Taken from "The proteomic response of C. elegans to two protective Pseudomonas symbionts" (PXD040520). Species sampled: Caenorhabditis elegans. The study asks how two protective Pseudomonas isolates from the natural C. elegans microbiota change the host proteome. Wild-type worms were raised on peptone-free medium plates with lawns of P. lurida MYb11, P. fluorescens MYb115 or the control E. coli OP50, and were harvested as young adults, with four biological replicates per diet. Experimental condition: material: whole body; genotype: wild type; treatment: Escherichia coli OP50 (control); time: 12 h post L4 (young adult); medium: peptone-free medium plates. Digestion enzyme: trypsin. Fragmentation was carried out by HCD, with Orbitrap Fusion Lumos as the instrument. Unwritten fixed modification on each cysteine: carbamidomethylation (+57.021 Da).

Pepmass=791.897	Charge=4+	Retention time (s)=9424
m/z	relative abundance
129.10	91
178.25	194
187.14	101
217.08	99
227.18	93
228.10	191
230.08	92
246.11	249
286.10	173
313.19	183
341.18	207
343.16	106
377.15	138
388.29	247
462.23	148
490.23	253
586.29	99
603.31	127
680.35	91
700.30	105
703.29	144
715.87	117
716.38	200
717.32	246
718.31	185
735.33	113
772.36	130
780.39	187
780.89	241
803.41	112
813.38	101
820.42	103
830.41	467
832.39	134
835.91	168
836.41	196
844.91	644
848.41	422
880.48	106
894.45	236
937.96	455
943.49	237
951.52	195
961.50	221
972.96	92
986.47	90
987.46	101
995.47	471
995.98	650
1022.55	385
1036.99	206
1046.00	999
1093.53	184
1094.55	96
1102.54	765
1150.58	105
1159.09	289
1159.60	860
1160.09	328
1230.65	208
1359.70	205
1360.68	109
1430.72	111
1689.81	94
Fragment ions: 388.29 is y3, 880.48 is y7, 951.52 is y8, 1022.55 is y9, 1159.60 is y10, 1230.65 is y11, 1359.70 is y12, 680.35 is y12++, 1430.72 is y13, 715.87 is y13++, 780.39 is y14++, 844.91 is y15++, 894.45 is y16++, 937.96 is y17++, 995.47 is y18++, 1046.00 is y19++, 1102.54 is y20++, 1159.09 is y21++, 246.11 is b3, 735.33 is b7, 848.41 is b8, 961.50 is b9, 129.10 is y1-H2O, 835.91 is y15-H2O++, 836.41 is y15-NH3++, 986.47 is y18-H2O++, 1036.99 is y19-H2O++, 1093.53 is y20-H2O++, 1150.58 is y21-NH3++, 228.10 is b3-H2O, 341.18 is b4-H2O, 717.32 is b7-H2O, 718.31 is b7-NH3, 830.41 is b8-H2O, 943.49 is b9-H2O, 1360.68 is b13-NH3, 820.42 is a8, 217.08 is int TD, 227.18 is int II, 230.08 is int DN, 343.16 is int DNI, 377.15 is int FDN, 490.23 is int IFDN, 716.38 is y13++ M+1, 780.89 is y14++ M+1, 995.98 is y18++ M+1
Rank 1: SGTIFDNIIITDSVEEAEAHAAETFDKLK
Match probability: 0.99
Modified residues: none
Calculated mass: 3163.5561 Da
Cleavages seen: 18 of 28
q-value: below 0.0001
Protein match: Calreticulin (crt-1, P27798)
Position in protein: 318-346
Taxon: Caenorhabditis elegans